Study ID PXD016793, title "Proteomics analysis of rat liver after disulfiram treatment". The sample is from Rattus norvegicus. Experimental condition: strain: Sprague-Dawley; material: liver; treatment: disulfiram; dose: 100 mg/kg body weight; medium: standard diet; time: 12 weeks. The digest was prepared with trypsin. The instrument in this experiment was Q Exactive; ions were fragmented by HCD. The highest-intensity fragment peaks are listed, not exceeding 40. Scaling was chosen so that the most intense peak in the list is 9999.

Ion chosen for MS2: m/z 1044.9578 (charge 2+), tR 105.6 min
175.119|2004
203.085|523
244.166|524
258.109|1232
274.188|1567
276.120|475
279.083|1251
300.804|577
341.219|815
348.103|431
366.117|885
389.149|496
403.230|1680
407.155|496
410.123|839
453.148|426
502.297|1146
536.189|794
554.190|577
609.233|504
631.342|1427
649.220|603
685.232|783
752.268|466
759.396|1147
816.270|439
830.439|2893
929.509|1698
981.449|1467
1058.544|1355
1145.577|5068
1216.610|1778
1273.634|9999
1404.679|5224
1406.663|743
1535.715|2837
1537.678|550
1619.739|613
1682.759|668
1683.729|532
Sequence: TSSMM[+15.9949]MMGASEVAQEVEVR
ID confidence: confident, 99%
Could also be: n/a
Mods: oxidation on M5 | Precursor error: +0.7 ppm | Share of listed intensity explained: 86% | Bonds covered: 16 of 18 | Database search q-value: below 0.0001
Fragment annotation: 1273.634 -> y12, 1404.679 -> y13, 1145.577 -> y10, 830.439 -> y7, 1535.715 -> y14, 175.119 -> y1, 1216.610 -> y11, 929.509 -> y8, 403.230 -> y3, 274.188 -> y2, 631.342 -> y5, 1058.544 -> y9, 279.083 -> MM[+15.9949] internal, 258.109 -> b3-18, 759.396 -> y6, 502.297 -> y4, 366.117 -> SMM[+15.9949] internal, 410.123 -> MM[+15.9949]M internal, 536.189 -> b5-18, 685.232 -> b6, 1682.759 -> y15, 554.190 -> b5, 389.149 -> b4-18, 407.155 -> b4, 276.120 -> b3, 816.270 -> b7, 348.103 -> SMM[+15.9949]-18 internal, 453.148 -> SSMM[+15.9949] internal